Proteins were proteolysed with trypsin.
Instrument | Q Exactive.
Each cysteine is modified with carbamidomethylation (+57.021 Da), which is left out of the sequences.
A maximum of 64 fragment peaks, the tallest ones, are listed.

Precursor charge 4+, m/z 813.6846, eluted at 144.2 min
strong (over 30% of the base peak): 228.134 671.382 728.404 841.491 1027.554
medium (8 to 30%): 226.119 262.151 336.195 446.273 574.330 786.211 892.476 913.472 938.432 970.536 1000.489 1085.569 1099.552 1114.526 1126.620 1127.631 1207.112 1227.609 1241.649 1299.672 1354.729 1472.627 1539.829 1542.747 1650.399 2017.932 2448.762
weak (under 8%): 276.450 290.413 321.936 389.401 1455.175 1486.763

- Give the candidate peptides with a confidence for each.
  VQWSDAERAAIVSLWGKIDVGEIGPQALSR [firm, 99%]

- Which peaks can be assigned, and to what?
  m/z 262.15: y2+
m/z 446.27: y4+
m/z 574.33: y5+
m/z 671.38: y6+
m/z 336.20: y6++
m/z 728.40: y7+
m/z 841.49: y8+
m/z 970.54: y9+
m/z 1027.55: y10+
m/z 1126.62: y11+
m/z 1241.65: y12+
m/z 1354.73: y13+
m/z 228.13: b2+
m/z 1114.53: b10+
m/z 1227.61: b11+
m/z 226.12: int PQ
m/z 1127.63: y11+ isotope

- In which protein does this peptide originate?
  Beta-globin (Q9I977), residues 2 to 31.

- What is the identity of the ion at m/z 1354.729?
  m/z: 1354.729 | Ion: y13+ | Description: the last 13 residues (IDVGEIGPQALSR), charge 1+